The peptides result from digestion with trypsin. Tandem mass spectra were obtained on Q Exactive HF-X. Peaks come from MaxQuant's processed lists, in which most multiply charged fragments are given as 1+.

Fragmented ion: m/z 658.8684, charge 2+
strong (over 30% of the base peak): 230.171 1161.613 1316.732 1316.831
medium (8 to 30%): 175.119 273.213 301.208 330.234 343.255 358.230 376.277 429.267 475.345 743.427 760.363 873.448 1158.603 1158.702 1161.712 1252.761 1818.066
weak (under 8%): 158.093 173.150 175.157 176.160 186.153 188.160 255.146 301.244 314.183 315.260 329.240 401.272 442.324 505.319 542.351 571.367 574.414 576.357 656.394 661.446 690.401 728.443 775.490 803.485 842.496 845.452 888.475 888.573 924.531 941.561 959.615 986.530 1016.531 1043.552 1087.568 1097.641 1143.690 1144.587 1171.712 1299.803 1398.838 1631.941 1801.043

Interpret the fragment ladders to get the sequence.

A precursor at m/z 658.8684 with charge 2+ means a neutral mass of 1315.722 Da.

Series: y; read from: C-terminus; start: water plus a proton (19.018):
y1 175.119: +156.101 = R
y(n) 728.443: +553.324 = a gap that this step does not resolve
y(n) 888.475: +160.032 = C(+57.02)
y(n) 1016.531: +128.056 = Q
Intact peptide (MH+) less the final y ion: 300.20 = A with the terminal +229.16

b ions, from the N-terminus, starting at a proton (1.007):
b1 301.208: +300.201 = A with the terminal +229.16
b2 429.267: +128.059 = Q
b(n) 760.363: +331.096 = a gap that this step does not resolve
b(n) 873.448: +113.085 = L/I
b(n) 986.530: +113.082 = L/I
b(n) 1043.552: +57.022 = G
The whole peptide (MH+ - H2O) lies 255.17 above the last b ion, matching possibly R + V (order not shown)

Joining the ladders at b 760.363 and y 728.443: 171.07 = possibly G + N (order not shown)
Joining the ladders at b 1043.552 and y 175.119: 99.07 = V

Result: (+229.16)-AQC(+57.02)(171.07 Da)LLGVR, incomplete where a mass is shown. Mass does not tell L from I, so L stands for either.

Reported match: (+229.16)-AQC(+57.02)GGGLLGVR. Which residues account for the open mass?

171.07 = GGG (calculated 171.064)
The whole peptide comes to 1315.723 Da, against 1315.722 measured.

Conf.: secure, 99%
Peak identities: y1-NH3 = 158.093 | y1 = 175.119 | intact tag = 230.171 | a1 = 273.213 | b1 = 301.208 | y3-NH3 = 314.183 | a2 = 401.272 | b2 = 429.267 | y8 = 728.443 | b6 = 760.363 | a7 = 845.452 | b7 = 873.448 | y9 = 888.475 | b8 = 986.530 | y10 = 1016.531 | b9 = 1043.552 | precursor = 1316.732